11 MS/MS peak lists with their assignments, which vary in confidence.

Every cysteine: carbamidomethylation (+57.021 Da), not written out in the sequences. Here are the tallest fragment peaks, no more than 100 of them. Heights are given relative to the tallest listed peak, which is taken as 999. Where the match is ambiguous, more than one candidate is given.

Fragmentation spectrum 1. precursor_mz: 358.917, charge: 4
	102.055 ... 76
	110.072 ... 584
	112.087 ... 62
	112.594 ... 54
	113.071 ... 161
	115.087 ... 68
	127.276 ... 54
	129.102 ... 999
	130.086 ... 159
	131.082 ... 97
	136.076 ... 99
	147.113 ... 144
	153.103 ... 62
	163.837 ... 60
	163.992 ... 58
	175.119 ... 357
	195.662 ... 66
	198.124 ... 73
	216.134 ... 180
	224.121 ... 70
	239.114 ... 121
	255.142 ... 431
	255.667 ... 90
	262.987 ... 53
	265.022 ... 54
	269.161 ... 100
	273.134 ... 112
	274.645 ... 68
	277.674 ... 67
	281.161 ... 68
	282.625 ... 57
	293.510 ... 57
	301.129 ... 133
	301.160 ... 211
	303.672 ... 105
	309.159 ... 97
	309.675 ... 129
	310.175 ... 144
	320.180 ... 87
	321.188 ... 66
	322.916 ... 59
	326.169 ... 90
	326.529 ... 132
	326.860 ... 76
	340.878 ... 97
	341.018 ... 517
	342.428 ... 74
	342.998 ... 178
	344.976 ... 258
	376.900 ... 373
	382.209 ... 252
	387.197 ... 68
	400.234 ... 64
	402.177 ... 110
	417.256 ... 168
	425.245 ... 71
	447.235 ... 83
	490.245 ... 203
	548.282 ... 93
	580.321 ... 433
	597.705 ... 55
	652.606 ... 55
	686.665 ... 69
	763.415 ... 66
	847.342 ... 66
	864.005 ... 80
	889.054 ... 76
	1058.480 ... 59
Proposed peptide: GT(ph)SKTDSKTHYK - 0.55; else GTS(ph)KTDSKTHYK - 0.40
The doubt is over which residue is modified.
Marked peaks, taking the likeliest candidate: [(110.07, "Imm-H"), (129.10, "y1-18"), (130.09, "y1-17"), (136.08, "Imm-Y"), (147.11, "y1"), (224.12, "y3^2"), (255.14, "y6^3"), (274.65, "y4^2"), (310.18, "y2"), (382.21, "y6^2"), (402.18, "THY internal"), (447.24, "y3"), (490.25, "y8^2"), (548.28, "y4"), (763.42, "y6")]

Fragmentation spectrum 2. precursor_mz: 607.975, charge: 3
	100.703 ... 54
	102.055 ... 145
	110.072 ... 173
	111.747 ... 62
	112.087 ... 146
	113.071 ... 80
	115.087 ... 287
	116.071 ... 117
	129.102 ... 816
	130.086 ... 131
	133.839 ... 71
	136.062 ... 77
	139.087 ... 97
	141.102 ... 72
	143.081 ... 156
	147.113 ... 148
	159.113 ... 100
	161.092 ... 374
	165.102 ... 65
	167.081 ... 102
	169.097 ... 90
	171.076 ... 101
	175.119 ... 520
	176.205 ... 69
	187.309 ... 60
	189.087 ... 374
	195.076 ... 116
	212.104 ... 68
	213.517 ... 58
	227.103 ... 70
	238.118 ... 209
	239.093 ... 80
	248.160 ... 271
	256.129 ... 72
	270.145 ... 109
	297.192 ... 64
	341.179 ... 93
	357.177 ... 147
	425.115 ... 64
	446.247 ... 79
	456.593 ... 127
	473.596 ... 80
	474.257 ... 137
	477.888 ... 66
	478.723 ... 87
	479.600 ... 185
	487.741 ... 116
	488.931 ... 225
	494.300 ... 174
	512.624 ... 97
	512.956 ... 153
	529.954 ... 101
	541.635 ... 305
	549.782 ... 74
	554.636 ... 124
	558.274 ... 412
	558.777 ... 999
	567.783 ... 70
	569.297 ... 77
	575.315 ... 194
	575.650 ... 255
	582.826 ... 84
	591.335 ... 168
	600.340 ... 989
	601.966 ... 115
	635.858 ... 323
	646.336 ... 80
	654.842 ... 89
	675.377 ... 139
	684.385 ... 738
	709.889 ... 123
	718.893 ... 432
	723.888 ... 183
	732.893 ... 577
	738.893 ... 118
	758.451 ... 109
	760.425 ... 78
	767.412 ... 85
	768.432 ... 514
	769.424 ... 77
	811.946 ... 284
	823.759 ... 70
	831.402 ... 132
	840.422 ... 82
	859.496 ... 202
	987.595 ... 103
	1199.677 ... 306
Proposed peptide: TSVS(ph)PAPDKTKRPETK - 0.99
Modified residues: phosphorylation on S4; Bond coverage: 10 of 15
Marked peaks: [(102.06, "Imm-E"), (112.09, "Imm-R-17"), (116.07, "y2-17^2"), (129.10, "y1-18"), (130.09, "y1-17"), (141.10, "PA-28 internal"), (147.11, "y1"), (161.09, "a2"), (169.10, "PA internal"), (171.08, "b2-18"), (189.09, "b2"), (227.10, "PE internal"), (248.16, "y2"), (270.15, "b3-18"), (341.18, "PDK internal"), (357.18, "b4-98"), (474.26, "y4"), (494.30, "y8^2"), (575.32, "p-98^3"), (575.65, "p-98^3 M+1"), (591.34, "y10-18^2"), (600.34, "y10^2"), (601.97, "p-18^3"), (635.86, "y11^2"), (675.38, "y12-18^2"), (684.39, "y12^2"), (718.89, "y13-98^2"), (738.89, "b14-98^2"), (758.45, "y6"), (768.43, "y14-98^2"), (811.95, "y15-98^2"), (859.50, "y7"), (987.60, "y8"), (1199.68, "y10")]

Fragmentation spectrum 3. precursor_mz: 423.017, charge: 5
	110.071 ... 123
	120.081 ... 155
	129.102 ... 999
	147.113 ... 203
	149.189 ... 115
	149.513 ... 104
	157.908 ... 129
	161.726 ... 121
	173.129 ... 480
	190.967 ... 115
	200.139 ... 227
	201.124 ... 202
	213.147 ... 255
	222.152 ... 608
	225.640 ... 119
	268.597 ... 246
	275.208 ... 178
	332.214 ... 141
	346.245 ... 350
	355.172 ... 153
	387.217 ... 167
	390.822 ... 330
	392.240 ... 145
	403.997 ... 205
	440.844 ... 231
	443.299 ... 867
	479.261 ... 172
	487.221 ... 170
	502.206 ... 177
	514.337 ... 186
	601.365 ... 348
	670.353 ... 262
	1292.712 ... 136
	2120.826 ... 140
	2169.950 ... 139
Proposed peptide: no reliable match

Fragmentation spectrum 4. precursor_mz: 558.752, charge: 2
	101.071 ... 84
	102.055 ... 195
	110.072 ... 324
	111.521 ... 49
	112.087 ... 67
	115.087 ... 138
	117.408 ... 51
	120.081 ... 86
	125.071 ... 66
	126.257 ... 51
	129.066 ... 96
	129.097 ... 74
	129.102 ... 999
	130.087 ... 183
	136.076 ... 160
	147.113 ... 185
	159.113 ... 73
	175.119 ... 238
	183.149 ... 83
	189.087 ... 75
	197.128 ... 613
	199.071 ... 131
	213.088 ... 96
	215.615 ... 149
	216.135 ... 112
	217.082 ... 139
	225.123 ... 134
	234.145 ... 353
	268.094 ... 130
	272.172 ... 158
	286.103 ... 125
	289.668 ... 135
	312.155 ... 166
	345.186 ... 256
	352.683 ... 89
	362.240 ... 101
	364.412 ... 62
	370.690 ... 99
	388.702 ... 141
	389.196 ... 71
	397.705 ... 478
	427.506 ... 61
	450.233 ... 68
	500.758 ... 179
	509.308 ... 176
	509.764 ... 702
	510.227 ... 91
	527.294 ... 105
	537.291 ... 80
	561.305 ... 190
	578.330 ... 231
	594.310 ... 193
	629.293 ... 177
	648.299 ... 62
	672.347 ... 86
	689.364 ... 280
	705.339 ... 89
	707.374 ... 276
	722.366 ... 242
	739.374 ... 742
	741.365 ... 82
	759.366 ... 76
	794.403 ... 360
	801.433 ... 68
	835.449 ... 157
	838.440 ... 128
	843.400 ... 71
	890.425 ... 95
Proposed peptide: KS(ph)EKDTNSK - 0.50; else KSEKDT(ph)NSK - 0.35; else KSEKDTNS(ph)K - 0.05
The doubt is over which residue is modified.
Marked peaks, taking the likeliest candidate: [(102.06, "Imm-E"), (129.10, "y1-18"), (130.09, "y1-17"), (147.11, "y1"), (216.14, "y2-18"), (225.12, "y4^2"), (234.15, "y2"), (509.76, "p-98^2"), (890.43, "y8-98")]

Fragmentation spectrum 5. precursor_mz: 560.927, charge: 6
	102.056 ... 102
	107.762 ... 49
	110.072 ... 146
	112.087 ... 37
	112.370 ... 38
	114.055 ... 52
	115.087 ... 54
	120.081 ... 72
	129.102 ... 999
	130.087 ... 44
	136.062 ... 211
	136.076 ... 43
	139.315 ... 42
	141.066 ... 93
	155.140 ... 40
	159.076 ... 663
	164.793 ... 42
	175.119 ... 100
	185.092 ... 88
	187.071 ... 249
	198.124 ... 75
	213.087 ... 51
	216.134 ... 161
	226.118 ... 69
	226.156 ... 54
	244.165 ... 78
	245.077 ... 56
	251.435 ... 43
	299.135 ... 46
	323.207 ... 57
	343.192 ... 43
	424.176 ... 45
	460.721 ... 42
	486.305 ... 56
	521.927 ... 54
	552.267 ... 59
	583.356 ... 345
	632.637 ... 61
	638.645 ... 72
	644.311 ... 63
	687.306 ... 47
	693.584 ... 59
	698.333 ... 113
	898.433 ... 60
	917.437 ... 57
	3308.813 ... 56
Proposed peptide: no peptide assigned

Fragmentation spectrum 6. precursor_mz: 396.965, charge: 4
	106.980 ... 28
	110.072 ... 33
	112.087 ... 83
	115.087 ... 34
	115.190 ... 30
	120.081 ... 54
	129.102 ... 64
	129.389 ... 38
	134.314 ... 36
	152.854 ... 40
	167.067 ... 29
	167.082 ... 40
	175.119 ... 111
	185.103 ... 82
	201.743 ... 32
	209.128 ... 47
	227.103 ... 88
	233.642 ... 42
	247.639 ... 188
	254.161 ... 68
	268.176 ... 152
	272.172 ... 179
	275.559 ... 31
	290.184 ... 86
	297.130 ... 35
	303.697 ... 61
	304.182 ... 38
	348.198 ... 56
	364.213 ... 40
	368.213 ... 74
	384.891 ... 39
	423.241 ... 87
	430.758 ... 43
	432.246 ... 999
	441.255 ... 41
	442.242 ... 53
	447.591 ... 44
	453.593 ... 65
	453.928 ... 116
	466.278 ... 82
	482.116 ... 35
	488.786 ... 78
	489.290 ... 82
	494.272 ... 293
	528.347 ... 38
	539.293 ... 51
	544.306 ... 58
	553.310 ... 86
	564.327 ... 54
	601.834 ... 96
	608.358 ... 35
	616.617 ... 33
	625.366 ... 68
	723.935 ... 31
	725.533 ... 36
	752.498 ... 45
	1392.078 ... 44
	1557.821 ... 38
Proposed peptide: KRPELPRAPST(ph)PR - 0.80; else KRPELPRAPS(ph)TPR - 0.20
The doubt is over which residue is modified.
Marked peaks, taking the likeliest candidate: [(112.09, "Imm-R-17"), (175.12, "y1"), (227.10, "y3^2"), (247.64, "b4-17^2"), (254.16, "y2-18"), (268.18, "b2-17"), (272.17, "y2"), (303.70, "b5-18^2"), (304.18, "b5-17^2"), (430.76, "b7-17^2"), (432.25, "y8-98^2"), (442.24, "y4-98"), (466.28, "b8-17^2"), (488.79, "y9-98^2"), (489.29, "y9-98^2 M+1"), (494.27, "b4-17"), (539.29, "y5-98"), (553.31, "y10-98^2"), (601.83, "y11-98^2"), (608.36, "b11-98^2")]

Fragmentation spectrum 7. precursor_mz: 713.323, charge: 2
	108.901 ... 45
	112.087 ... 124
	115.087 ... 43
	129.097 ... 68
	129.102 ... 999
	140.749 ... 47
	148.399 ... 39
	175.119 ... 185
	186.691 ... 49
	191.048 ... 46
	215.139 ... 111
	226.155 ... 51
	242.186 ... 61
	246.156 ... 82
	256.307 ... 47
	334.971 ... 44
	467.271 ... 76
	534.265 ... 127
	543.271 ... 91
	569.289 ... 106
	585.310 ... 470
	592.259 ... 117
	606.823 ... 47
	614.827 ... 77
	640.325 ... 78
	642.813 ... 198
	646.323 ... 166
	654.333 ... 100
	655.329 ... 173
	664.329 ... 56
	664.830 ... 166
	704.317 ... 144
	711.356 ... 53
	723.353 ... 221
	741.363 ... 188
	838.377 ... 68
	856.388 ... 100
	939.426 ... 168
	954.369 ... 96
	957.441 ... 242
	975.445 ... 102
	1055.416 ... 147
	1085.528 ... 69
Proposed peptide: ELKTDSS(ph)PNQAR - 0.95
Modified residues: phosphorylation on S7; Bond coverage: 6 of 11
Marked peaks: [(112.09, "Imm-R-17"), (175.12, "y1"), (215.14, "a2"), (242.19, "LK internal"), (246.16, "y2"), (543.27, "y10-98^2"), (569.29, "b5-18"), (585.31, "y5"), (592.26, "y10^2"), (654.33, "y6-98"), (664.33, "p-98^2"), (704.32, "p-18^2"), (741.36, "y7-98"), (856.39, "y8-98"), (954.37, "y8"), (957.44, "y9-98"), (1055.42, "y9"), (1085.53, "y10-98")]

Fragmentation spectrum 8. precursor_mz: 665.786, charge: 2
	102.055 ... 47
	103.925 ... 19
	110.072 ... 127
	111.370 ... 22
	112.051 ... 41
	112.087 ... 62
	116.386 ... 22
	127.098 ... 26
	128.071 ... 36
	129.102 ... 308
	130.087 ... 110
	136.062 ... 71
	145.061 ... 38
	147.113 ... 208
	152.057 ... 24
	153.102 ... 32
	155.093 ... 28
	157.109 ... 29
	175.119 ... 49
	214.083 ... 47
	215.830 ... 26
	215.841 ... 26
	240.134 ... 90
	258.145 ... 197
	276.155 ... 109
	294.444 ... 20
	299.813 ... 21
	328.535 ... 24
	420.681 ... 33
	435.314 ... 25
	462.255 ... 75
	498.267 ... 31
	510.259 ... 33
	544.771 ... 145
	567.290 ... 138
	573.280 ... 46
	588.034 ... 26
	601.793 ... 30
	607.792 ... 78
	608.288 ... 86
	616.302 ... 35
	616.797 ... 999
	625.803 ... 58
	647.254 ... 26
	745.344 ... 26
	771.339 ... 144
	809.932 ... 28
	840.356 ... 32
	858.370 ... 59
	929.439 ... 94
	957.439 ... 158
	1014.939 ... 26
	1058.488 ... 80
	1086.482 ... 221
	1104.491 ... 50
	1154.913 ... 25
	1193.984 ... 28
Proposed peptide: SGS(ph)QGRTDSVEK - 0.90; else SGSQGRT(ph)DSVEK - 0.05
The doubt is over which residue is modified.
Modified residues: phosphorylation on S3; Bond coverage: 5 of 11
Marked peaks, taking the likeliest candidate: [(102.06, "Imm-E"), (112.09, "Imm-R-17"), (129.10, "y1-18"), (130.09, "y1-17"), (145.06, "b2"), (147.11, "y1"), (214.08, "b3-98"), (258.15, "y2-18"), (276.16, "y2"), (462.26, "y4"), (510.26, "y9^2"), (544.77, "y10-98^2"), (573.28, "y11-98^2"), (616.80, "p-98^2"), (771.34, "b8-98"), (858.37, "b9-98"), (957.44, "b10-98"), (1086.48, "b11-98")]

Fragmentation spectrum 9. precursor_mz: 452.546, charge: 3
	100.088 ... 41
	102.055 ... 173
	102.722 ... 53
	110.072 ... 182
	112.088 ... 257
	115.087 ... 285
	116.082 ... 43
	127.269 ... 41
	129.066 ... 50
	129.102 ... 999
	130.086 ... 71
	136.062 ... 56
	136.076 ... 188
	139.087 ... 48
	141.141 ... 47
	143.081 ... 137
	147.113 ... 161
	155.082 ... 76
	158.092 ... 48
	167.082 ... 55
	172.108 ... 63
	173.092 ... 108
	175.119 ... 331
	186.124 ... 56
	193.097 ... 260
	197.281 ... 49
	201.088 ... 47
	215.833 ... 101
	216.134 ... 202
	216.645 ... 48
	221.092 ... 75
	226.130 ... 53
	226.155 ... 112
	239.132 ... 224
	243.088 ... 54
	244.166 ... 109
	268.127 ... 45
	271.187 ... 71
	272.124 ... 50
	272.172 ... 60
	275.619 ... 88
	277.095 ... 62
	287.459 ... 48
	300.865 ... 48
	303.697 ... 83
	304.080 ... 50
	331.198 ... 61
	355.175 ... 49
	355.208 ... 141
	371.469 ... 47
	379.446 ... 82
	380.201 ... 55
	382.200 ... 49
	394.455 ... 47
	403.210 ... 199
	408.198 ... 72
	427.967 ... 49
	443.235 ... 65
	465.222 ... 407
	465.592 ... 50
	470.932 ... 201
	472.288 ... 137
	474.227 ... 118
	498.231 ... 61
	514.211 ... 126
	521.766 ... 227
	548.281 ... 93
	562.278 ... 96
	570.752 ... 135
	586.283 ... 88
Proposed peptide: unknown

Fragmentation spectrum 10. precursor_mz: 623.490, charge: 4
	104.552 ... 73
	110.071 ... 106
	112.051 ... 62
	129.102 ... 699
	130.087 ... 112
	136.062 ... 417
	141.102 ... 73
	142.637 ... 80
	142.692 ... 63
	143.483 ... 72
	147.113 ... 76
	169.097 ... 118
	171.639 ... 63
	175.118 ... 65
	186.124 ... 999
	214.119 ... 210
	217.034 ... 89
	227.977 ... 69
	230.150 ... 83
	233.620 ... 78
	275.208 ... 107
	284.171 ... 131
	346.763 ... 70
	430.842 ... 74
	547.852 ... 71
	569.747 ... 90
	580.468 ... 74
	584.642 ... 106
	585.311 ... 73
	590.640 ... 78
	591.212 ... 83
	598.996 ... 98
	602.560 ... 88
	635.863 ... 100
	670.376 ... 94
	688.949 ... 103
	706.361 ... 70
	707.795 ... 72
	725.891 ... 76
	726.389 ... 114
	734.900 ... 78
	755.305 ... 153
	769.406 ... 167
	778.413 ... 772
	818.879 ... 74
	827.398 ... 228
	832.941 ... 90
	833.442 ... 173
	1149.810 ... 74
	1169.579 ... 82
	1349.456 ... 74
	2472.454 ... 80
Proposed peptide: no confident match

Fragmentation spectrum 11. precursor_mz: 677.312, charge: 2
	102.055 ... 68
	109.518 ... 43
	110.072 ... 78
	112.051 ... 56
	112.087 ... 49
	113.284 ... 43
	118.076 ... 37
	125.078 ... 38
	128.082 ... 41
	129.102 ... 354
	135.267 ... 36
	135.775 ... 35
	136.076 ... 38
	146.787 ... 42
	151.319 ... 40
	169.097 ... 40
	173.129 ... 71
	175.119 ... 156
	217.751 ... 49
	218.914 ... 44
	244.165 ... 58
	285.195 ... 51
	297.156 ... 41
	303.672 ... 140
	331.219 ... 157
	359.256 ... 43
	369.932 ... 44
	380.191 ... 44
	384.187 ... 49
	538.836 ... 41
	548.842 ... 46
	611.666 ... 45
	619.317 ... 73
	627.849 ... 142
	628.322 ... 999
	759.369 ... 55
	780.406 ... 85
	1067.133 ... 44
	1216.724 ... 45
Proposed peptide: not identified

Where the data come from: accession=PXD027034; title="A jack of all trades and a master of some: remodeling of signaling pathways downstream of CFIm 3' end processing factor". The biological material was derived from Homo sapiens. The peptides were measured on Q Exactive HF.